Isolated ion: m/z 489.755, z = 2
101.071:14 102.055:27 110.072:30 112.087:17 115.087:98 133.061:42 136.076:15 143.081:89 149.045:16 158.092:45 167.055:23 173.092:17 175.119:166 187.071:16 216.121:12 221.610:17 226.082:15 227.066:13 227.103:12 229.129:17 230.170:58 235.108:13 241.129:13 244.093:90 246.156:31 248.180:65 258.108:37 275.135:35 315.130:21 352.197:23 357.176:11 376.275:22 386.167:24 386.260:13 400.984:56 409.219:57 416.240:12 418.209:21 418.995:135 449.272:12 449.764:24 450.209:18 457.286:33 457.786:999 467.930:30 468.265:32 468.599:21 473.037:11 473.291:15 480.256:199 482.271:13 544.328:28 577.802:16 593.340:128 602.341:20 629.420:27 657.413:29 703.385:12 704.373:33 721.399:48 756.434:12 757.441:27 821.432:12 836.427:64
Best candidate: AADQIAYAR (confidence 99%)
Mods: none
Calculated monoisotopic mass: 977.4930 Da
Share of listed intensity explained: 34%
Fragment ions:
101.071: Imm-Q
112.087: Imm-R-NH3
115.087: a2
136.076: Imm-Y
143.081: b2
158.092: y1-NH3
175.119: y1
229.129: y2-NH3
246.156: y2
258.108: b3
315.130: internal ADQ
357.176: internal DQI
386.167: b4
409.219: y3
480.256: y4
593.340: y5
704.373: y6-NH3
721.399: y6
836.427: y7

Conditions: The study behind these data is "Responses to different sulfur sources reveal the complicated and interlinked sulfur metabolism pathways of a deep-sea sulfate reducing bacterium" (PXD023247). Sample organism: Oceanidesulfovibrio marinus. The enzyme used for digestion was trypsin. Instrument: Q Exactive Plus (fragmentation by HCD).